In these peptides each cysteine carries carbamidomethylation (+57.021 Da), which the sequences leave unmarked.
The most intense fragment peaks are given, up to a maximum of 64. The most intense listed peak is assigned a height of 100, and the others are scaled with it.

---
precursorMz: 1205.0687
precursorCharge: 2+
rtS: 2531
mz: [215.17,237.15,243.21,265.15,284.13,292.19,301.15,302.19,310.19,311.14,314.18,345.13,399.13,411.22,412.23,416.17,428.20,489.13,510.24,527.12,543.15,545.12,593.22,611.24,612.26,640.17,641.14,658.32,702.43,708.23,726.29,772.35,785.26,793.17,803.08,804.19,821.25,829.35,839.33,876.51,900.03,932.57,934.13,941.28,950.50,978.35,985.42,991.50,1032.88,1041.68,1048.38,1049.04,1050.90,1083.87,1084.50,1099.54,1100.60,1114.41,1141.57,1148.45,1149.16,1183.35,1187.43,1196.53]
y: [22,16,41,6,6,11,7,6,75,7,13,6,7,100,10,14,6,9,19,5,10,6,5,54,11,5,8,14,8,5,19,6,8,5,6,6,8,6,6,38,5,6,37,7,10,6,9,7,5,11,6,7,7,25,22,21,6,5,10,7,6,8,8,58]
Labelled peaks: 215.17 -> a2 | 243.21 -> b2 | 292.19 -> y2-H2O | 310.19 -> y2 | 314.18 -> b3 | 411.22 -> y3 | 412.23 -> y3 isotope | 428.20 -> b4 | 510.24 -> y4 | 543.15 -> b5 | 593.22 -> y5-H2O | 611.24 -> y5 | 612.26 -> y5 isotope | 640.17 -> b6-H2O | 641.14 -> b6-NH3 | 658.32 -> b6 | 726.29 -> y6 | 804.19 -> b7-NH3 | 821.25 -> b7 | 839.33 -> y7 | 876.51 -> y14²⁺ | 934.13 -> y15²⁺ | 950.50 -> b16²⁺ or b8-H2O | 985.42 -> y8-NH3 | 1083.87 -> y18²⁺ | 1099.54 -> y9 | 1100.60 -> y9 isotope | 1196.53 -> precursor-H2O²⁺
What it could be:
* LEANDDYFEGRPYLDTVTYK, 99%
Molecular formula: C109H157N25O37; Precursor mass error: +2.3 ppm; Backbone bonds with an ion: 13 of 19; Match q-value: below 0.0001; Neutral mass: 2408.123 Da; Order not fixed by the main ion series: L1-E2, F8-R11, P12-Y13, Y19-K20

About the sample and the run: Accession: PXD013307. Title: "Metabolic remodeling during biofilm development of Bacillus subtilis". Organism: Bacillus subtilis subsp. subtilis NCIB 3610 = ATCC 6051 = DSM 10. Conditions of this sample: strain: NCIB 3610; material: pellicle biofilm cells; time: 32 h. The proteins had been digested by trypsin. The technique used to fragment the peptides was HCD. Fragments were measured at unit resolution, so match them within 0.5 m/z.